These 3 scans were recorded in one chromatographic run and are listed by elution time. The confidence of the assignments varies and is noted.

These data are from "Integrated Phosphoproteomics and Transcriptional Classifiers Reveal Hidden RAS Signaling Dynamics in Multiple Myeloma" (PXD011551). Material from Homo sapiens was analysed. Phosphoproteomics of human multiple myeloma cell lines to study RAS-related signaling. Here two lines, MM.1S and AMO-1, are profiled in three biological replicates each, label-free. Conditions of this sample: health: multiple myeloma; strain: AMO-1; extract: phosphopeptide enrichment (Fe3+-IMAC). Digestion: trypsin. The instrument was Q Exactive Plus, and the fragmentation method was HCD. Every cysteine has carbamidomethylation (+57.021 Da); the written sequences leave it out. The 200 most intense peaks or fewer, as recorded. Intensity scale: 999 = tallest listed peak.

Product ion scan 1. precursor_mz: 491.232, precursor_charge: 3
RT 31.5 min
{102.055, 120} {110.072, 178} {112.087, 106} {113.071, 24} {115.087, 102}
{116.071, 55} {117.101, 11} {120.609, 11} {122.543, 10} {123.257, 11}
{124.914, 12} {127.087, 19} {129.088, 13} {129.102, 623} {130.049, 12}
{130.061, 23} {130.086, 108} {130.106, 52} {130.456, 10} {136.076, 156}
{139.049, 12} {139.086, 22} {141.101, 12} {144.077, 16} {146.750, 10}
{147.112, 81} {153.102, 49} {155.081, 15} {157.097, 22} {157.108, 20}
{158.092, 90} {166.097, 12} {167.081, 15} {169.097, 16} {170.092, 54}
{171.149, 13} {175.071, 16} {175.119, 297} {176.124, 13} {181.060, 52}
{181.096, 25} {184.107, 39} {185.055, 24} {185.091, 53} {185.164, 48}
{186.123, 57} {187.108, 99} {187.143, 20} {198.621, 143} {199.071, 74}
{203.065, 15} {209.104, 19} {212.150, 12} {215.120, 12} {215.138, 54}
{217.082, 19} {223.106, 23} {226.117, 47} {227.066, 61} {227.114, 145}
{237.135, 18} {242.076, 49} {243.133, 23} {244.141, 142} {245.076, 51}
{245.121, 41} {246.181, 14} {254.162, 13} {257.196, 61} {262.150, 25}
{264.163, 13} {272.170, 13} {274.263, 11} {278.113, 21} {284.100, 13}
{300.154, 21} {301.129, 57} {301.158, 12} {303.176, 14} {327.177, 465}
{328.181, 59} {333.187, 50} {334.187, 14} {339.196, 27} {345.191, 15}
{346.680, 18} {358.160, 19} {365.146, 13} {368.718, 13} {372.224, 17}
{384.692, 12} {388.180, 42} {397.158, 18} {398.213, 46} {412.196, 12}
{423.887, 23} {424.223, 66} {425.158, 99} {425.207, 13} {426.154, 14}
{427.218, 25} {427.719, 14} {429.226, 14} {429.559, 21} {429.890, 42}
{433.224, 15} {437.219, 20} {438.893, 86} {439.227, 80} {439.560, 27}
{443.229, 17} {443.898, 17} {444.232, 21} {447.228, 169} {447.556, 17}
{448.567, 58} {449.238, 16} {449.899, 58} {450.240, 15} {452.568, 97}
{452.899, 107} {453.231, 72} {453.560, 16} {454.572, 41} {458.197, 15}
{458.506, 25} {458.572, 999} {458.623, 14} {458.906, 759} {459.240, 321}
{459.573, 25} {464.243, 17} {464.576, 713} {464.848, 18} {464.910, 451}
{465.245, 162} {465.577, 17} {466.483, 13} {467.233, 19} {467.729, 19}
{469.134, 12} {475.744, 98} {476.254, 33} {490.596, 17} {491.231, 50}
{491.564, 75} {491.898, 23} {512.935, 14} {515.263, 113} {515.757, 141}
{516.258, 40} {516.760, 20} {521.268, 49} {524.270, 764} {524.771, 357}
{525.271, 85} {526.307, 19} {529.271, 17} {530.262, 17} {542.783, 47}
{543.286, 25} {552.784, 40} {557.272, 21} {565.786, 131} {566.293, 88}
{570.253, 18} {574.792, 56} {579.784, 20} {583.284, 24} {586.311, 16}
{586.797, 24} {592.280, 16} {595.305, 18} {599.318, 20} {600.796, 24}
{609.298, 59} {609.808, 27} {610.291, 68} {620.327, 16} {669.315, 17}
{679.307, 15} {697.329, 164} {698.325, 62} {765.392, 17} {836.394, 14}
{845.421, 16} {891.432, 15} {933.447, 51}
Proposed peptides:
  SRT[Phospho]PPRSYNASR: very high, 99%
Share of listed intensity explained: 52%
Peaks accounted for: 112.087 = R-NH3 immonium | 136.076 = Y immonium | 157.108 = y1-H2O | 158.092 = y1-NH3 | 175.119 = y1 | 176.124 = y1 isotope | 227.114 = b2-NH3 | 244.141 = b2 | 245.121 = y2-NH3 | 254.162 = internal PR | 262.150 = y2 | 278.113 = internal YN | 301.129 = b5-H2O++ | 327.177 = b3-H3PO4 | 328.181 = b3-H3PO4 isotope | 333.187 = y3 | 334.187 = y3 isotope | 339.196 = b6-H3PO4++ | 365.146 = internal SYN | 388.180 = b6++ | 397.158 = a3 | 424.223 = b4-H3PO4 | 425.158 = b3 | 427.218 = y7++ | 427.719 = y7++ isotope | 429.226 = y4-H2O | 447.228 = y4 | 458.572 = parent-H3PO4+++ | 458.906 = parent-H3PO4+++ isotope | 459.240 = parent-H3PO4+++ 2nd isotope | 459.573 = parent-H3PO4+++ 3rd isotope | 464.243 = b8-H3PO4++ | 467.233 = y8-NH3++ | 475.744 = y8++ | 491.231 = parent+++ | 491.564 = parent+++ isotope | 491.898 = parent+++ 2nd isotope | 515.263 = y9-H2O++ | 515.757 = y9-NH3++ | 516.258 = y9-NH3++ isotope | 516.760 = y9-NH3++ 2nd isotope | 521.268 = b9-H3PO4++ | 524.270 = y9++ | 524.771 = y9++ isotope | 525.271 = y9++ 2nd isotope | 565.786 = y10-H3PO4++ | 566.293 = y10-H3PO4++ isotope | 570.253 = b9++ | 592.280 = y5-H2O | 610.291 = y5 | 679.307 = y6-H2O | 697.329 = y6 | 836.394 = y7-NH3 | 933.447 = y8-NH3

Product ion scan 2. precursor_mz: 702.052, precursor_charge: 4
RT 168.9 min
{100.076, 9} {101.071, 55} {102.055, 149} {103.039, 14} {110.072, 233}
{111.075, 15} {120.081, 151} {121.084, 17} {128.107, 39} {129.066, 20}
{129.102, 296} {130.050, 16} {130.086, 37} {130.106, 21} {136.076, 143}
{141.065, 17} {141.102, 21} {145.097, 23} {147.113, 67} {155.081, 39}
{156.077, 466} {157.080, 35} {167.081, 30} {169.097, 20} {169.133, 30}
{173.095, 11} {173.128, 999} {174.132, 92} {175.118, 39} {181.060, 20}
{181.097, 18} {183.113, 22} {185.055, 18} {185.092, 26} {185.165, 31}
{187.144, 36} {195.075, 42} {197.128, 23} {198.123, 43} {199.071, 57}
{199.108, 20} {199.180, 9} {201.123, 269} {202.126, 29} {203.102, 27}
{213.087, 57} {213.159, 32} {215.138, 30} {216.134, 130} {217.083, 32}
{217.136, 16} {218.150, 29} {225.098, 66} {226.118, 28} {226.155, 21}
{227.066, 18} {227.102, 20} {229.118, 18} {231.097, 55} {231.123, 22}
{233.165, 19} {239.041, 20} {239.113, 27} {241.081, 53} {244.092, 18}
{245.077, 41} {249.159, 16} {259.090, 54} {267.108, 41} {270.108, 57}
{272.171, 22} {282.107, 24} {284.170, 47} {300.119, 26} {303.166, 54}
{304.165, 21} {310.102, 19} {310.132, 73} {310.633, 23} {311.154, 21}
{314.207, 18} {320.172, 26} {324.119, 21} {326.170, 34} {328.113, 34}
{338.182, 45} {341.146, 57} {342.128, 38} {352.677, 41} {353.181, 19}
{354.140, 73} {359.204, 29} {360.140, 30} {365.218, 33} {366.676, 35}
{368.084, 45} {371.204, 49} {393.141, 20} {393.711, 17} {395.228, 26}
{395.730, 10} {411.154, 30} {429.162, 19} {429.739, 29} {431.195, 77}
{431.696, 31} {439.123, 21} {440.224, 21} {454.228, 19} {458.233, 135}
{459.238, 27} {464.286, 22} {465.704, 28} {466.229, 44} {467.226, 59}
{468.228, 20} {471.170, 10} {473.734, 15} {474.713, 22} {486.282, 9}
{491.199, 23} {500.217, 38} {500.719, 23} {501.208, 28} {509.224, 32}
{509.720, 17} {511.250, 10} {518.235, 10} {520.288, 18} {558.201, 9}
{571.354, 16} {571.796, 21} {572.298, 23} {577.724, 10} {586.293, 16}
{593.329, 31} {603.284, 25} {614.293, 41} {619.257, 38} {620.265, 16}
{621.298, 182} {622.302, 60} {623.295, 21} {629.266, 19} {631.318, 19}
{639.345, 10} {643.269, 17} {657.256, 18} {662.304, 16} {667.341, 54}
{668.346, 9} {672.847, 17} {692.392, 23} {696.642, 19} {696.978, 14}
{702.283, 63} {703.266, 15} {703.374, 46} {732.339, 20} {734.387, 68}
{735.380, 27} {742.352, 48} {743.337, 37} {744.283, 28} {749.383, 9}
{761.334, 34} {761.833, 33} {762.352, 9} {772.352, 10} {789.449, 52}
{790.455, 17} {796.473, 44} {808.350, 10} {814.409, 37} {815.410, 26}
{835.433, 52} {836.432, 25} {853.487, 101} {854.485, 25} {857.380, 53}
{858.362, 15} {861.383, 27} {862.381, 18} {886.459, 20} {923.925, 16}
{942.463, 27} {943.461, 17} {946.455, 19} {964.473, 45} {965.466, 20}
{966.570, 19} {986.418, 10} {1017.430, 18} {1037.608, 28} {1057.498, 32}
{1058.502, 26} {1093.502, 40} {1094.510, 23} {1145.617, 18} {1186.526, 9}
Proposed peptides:
  SLLSHEFQDET[Phospho]DTEEETLYSSKH: low, 60%
  SLLSHEFQDETDT[Phospho]EEETLYSSKH: low, 40%
Localization is not certain.
Peaks accounted for (top candidate): 101.071 = Q immonium | 102.055 = E immonium | 110.072 = H immonium | 111.075 = H immonium isotope | 120.081 = F immonium | 121.084 = F immonium isotope | 136.076 = Y immonium | 156.077 = y1 | 157.080 = y1 isotope | 173.128 = a2 | 174.132 = a2 isotope | 183.113 = b2-H2O | 187.144 = internal TL-CO | 197.128 = internal TL-H2O | 198.123 = internal SK-H2O | 199.071 = internal DT-H2O | 201.123 = b2 | 202.126 = b2 isotope | 203.102 = internal TE-CO | 213.087 = internal TE-H2O | 215.138 = internal TL | 216.134 = internal SK | 217.083 = internal DT | 217.136 = internal SK isotope | 225.098 = internal SH | 227.066 = internal DE-H2O | 231.097 = internal TE | 239.113 = internal HE-CO | 241.081 = internal EE-H2O | 244.092 = internal QD | 245.077 = internal DE | 259.090 = internal EE | 267.108 = internal HE | 284.170 = y2 | 303.166 = internal SSK | 311.154 = y5++ | 314.207 = b3 | 320.172 = internal LSH-H2O | 338.182 = internal LSH | 342.128 = internal TEE-H2O | 354.140 = internal SHE | 360.140 = internal TEE | 371.204 = y3 | 440.224 = y4-H2O | 458.233 = y4 | 459.238 = y4 isotope | 466.229 = internal YSSK | 467.226 = internal LSHE | 468.228 = internal LSHE isotope | 473.734 = y8-H2O++ | 501.208 = internal SHEF | 520.288 = b5-H2O | 603.284 = y5-H2O | 621.298 = y5 | 622.302 = y5 isotope | 639.345 = a6 | 662.304 = y11++ | 667.341 = b6 | 668.346 = b6 isotope | 734.387 = y6 | 743.337 = b13-H3PO4++ | 761.334 = y13-H3PO4++ | 761.833 = y13-H3PO4++ isotope | 814.409 = b7 | 815.410 = b7 isotope | 835.433 = y7 | 836.432 = y7 isotope | 942.463 = b8 | 943.461 = b8 isotope | 946.455 = y8-H2O | 964.473 = y8 | 1057.498 = b9 | 1058.502 = b9 isotope | 1093.502 = y9 | 1094.510 = y9 isotope | 1186.526 = b10

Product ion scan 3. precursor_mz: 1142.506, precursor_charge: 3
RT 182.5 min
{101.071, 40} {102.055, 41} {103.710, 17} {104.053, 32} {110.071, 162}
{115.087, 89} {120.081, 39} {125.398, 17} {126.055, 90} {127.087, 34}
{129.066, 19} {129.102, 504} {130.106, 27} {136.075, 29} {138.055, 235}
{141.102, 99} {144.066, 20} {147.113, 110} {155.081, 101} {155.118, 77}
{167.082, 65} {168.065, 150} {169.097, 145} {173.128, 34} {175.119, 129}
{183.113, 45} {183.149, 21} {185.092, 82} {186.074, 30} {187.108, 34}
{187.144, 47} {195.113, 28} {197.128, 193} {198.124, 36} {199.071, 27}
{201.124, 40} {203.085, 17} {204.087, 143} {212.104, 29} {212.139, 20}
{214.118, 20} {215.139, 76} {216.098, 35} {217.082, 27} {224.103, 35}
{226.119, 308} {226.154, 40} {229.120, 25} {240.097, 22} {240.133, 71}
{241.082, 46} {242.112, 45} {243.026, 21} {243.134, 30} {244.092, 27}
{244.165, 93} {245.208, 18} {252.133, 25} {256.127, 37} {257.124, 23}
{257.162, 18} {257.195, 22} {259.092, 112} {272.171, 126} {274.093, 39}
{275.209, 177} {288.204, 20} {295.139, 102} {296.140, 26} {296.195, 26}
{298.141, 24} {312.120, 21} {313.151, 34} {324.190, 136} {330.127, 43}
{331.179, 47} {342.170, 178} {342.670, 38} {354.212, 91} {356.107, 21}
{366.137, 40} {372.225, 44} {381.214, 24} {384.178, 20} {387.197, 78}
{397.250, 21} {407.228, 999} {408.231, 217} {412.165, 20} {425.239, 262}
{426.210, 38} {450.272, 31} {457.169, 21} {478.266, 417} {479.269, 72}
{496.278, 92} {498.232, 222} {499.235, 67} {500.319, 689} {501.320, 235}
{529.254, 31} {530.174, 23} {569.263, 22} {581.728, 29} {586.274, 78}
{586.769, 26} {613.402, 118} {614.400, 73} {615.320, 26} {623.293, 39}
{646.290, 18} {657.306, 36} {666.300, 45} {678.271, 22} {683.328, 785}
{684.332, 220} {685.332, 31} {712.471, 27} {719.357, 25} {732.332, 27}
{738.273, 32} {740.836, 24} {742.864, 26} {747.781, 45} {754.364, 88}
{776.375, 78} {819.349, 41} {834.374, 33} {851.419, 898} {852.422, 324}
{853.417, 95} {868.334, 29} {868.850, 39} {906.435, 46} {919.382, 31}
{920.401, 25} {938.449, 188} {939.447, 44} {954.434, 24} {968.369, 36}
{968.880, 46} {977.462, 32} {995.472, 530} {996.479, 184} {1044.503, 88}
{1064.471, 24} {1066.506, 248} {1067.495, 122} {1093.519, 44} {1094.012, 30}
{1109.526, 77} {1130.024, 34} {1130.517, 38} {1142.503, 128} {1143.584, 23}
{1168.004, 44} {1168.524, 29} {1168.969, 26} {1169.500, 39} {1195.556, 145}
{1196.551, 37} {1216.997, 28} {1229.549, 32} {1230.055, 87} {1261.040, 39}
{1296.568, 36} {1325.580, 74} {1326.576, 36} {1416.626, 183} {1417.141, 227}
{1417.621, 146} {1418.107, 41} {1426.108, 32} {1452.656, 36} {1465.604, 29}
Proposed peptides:
  [Gln->pyro-Glu]-QVLTAPGSAGQPRSEDEDS[Phospho]LEEAGSPAPGPCPR: very low, 35%
  [Gln->pyro-Glu]-QVLTAPGSAGQPRS[Phospho]EDEDSLEEAGSPAPGPCPR: very low, 30%
  [Gln->pyro-Glu]-QVLTAPGS[Phospho]AGQPRSEDEDSLEEAGSPAPGPCPR: very low, 25%
Localization is not certain.
Peaks accounted for (top candidate): 101.071 = Q immonium | 102.055 = E immonium | 127.087 = internal PG-CO | 129.066 = internal AG | 141.102 = internal AP-CO | 155.081 = internal PG | 167.082 = internal SP-H2O | 169.097 = internal AP | 175.119 = y1 | 183.113 = a2 | 185.092 = internal SP | 187.144 = internal LT-CO | 197.128 = internal LT-H2O | 198.124 = internal QP-CO | 199.071 = internal SE-H2O | 215.139 = internal LT | 216.098 = internal GSA | 217.082 = internal SE | 224.103 = internal PGS-H2O | 226.119 = internal QP | 241.082 = internal EE-H2O | 242.112 = internal PGS | 243.134 = internal LE | 252.133 = internal PGP | 256.127 = internal SPA | 257.124 = internal AGQ | 259.092 = internal EE | 272.171 = y2 | 296.195 = a3 | 312.120 = internal EEA-H2O | 313.151 = internal APGS | 324.190 = b3 | 330.127 = internal EEA | 342.170 = y6++ | 342.670 = y6++ isotope | 407.228 = b4-H2O | 408.231 = b4-H2O isotope | 412.165 = internal PGPC | 425.239 = b4 | 426.210 = y8++ | 478.266 = b5-H2O | 479.269 = b5-H2O isotope | 496.278 = b5 | 498.232 = internal PGSAGQ | 499.235 = internal PGSAGQ isotope | 529.254 = y4 | 586.274 = y5 | 615.320 = b13-NH3++ | 666.300 = y6-NH3 | 683.328 = y6 | 684.332 = y6 isotope | 685.332 = y6 2nd isotope | 754.364 = y7 | 851.419 = y8 | 852.422 = y8 isotope | 938.449 = y9 | 939.447 = y9 isotope | 977.462 = y10-H2O | 995.472 = y10 | 996.479 = y10 isotope | 1066.506 = y11 | 1142.503 = parent+++ | 1168.004 = y22-H3PO4++ | 1195.556 = y12 | 1196.551 = y12 isotope | 1216.997 = y22++ | 1416.626 = y28-H3PO4++ | 1465.604 = y28++